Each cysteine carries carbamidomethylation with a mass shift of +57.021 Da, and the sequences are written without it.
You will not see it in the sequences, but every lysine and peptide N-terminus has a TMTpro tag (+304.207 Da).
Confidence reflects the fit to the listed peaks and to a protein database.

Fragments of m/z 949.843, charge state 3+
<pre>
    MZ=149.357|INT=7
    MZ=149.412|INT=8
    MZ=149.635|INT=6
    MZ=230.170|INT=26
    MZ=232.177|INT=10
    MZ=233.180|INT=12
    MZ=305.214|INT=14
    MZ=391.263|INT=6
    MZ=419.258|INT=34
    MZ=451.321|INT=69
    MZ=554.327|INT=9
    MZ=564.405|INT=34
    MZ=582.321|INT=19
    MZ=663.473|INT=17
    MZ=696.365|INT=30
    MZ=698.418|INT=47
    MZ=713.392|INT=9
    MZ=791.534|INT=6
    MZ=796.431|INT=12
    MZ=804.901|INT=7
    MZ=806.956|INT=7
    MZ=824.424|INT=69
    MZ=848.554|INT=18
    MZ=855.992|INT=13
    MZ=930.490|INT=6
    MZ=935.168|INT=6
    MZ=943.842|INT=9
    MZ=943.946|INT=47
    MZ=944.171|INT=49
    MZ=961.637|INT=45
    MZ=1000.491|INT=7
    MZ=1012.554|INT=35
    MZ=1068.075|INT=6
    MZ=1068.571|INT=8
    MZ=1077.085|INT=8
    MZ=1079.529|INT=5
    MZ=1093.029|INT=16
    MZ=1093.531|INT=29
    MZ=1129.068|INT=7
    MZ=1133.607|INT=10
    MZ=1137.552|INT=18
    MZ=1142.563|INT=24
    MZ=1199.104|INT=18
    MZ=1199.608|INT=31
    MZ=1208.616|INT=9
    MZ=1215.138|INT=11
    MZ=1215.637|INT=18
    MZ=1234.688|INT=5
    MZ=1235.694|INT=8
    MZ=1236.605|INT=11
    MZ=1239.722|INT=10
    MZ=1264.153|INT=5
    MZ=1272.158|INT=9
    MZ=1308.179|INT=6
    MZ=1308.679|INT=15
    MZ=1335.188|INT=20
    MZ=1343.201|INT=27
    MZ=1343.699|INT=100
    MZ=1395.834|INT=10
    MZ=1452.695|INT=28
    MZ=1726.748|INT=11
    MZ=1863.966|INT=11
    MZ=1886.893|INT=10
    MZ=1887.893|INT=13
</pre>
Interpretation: NYNQPSEVTDRYDLGQVIK
Confidence: very high, 99%
Mods: only the fixed ones
Calculated mass: 2846.5060 Da
Share of listed intensity explained: 71%
Backbone bonds with an ion: 13 of 18
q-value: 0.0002
Source protein: CaM kinase-like vesicle-associated protein (Camkv, Q3UHL1)
Taxon: Mus musculus
Order not shown by the fragments: P5-E7, V8-D10, Y12-D13
Peak identities:
intact tag	305.214
a_1	391.263
b_1	419.258
y_1	451.321
a_2	554.327
y_2	564.405
b_2	582.321
y_3	663.473
b_3	696.365
y_9 2+	698.418
y_4	791.534
a_4	796.431
b_11 2+	804.901
b_4	824.424
y_5	848.554
y_12 2+	855.992
prec-H2O 3+	943.842
b_13 2+	943.946
prec-NH3 3+	944.171
y_6	961.637
b_14 2+	1000.491
y_15 2+	1012.554
y_16-NH3 2+	1068.075
y_16-NH3 2+ iso1	1068.571
b_16 2+	1093.029
b_16 2+ iso1	1093.531
y_17 2+	1133.607
b_7	1137.552
b_17 2+	1142.563
b_18 2+	1199.104
b_18 2+ iso1	1199.608
y_18 2+	1215.138
y_18 2+ iso1	1215.637
y_8	1239.722
y_9	1395.834
b_10	1452.695
b_13	1886.893
b_13 iso1	1887.893

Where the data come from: Organism of origin: Mus musculus. Sample conditions: extract: streptavidin-enriched biotinylated proteins; fraction: fraction 6. Proteins were cut into peptides with trypsin. The peptide ions were fragmented by HCD.